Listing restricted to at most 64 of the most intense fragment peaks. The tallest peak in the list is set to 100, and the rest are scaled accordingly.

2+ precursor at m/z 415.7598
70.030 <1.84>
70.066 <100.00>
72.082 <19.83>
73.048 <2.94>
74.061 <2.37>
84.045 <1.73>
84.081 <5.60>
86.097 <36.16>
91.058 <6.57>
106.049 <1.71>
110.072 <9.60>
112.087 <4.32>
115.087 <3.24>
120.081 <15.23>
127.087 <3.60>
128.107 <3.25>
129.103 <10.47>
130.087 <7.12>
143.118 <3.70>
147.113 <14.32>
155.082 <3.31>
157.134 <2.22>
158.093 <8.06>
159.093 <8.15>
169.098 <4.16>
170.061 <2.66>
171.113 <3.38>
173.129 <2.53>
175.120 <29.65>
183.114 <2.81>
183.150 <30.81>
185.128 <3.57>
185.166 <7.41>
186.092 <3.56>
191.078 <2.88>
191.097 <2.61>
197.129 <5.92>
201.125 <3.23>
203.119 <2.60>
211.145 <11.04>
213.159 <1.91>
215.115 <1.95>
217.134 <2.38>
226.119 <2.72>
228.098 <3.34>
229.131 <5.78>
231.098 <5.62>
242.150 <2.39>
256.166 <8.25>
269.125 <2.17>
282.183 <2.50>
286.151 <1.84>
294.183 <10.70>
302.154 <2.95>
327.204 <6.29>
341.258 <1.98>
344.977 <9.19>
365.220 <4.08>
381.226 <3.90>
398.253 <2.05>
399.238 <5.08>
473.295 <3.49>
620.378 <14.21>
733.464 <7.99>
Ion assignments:
m/z 70.07: P immonium
m/z 86.10: L/I immonium
m/z 183.15: a2
m/z 120.08: F immonium
m/z 147.11: y1
m/z 620.38: y6
m/z 211.15: b2
m/z 294.18: y2
m/z 129.10: y1-H2O
m/z 256.17: LAA internal
m/z 733.46: y7
m/z 130.09: y1-NH3
m/z 327.20: AALA internal
m/z 84.08: K-NH3 immonium
m/z 365.22: y3
m/z 185.13: LA internal
m/z 282.18: b3
m/z 157.13: LA-CO internal
Peptide call: PLAALAFK
Confidence in the match: firm, 99%
Intensity explained: 57%
Bond coverage: 6 of 7
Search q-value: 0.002
From protein: Elongation factor G (fusA1, A0ABY3Z3I9)
Residues: 321-328
Neutral mass: 829.505 Da

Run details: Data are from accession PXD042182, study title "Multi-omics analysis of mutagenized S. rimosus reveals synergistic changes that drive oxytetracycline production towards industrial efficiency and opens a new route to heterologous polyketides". The material is from Streptomyces rimosus subsp. rimosus. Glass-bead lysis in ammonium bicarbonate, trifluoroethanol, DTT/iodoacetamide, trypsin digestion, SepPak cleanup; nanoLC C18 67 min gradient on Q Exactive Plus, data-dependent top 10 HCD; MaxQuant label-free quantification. Sample conditions: material: cells. Proteolytic enzyme: trypsin. Charge deconvolution was applied to those fragments whose charge was readable.